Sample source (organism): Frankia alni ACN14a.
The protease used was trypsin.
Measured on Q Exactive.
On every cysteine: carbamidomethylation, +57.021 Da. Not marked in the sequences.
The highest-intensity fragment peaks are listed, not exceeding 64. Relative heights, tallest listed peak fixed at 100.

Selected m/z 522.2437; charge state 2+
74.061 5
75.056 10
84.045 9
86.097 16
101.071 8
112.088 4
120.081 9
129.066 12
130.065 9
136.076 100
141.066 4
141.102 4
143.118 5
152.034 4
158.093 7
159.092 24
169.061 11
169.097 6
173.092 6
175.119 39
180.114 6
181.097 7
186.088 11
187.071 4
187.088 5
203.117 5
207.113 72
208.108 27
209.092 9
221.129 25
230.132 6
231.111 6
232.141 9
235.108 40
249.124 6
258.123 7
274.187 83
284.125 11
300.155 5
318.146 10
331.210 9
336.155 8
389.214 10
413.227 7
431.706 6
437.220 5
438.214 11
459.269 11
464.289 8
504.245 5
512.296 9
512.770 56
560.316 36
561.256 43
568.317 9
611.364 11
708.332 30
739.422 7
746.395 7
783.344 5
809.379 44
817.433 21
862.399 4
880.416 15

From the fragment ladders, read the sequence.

With m/z 522.2437 and charge 2+, the precursor has a neutral mass of 1042.473 Da.

Reading from the C-terminal end, the y series starts at water plus a proton (19.018):
y1 175.119: +156.101 = R
y2 274.187: +99.068 = V
y3 389.214: +115.027 = D
y4 504.245: +115.031 = D
y6 708.332: +204.087 = a mass that would fit F + G
y7 809.379: +101.047 = T
y8 880.416: +71.037 = A
Intact peptide (MH+) less the final y ion: 163.06 = Y

b series, N-terminal residue first, counted from a proton (1.007):
b2 235.108: +234.101 = a mass that would fit A + Y, or F + S, or H + P
b3 336.155: +101.047 = T

So far the sequence reads YAT{204.087}DDVR, with masses in place of the unread parts.

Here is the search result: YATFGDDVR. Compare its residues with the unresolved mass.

204.087 = FG (calculated 204.090)
The peptide's calculated mass is 1042.472 Da.

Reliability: 99%
Peaks accounted for: immonium T at 74.061; immonium R-17 at 112.088; immonium F at 120.081; immonium Y at 136.076; y1-17 at 158.093; int(AT) at 173.092; y1 at 175.119; a2 at 207.113; int(TF-28) at 221.129; int(TF-18) at 231.111; b2 at 235.108; int(TF) at 249.124; y2 at 274.187; b3-18 at 318.146; b3 at 336.155; y3 at 389.214; y8-18^2+ at 431.706; y4 at 504.245; y6 at 708.332; y7 at 809.379; y8-18 at 862.399; y8 at 880.416
Probable second peptide in the scan: GQGADPADLQVVTHR [z=3] - b2 at 186.088; y3 at 413.227; y4 at 512.296; y5 at 611.364; y6 at 739.422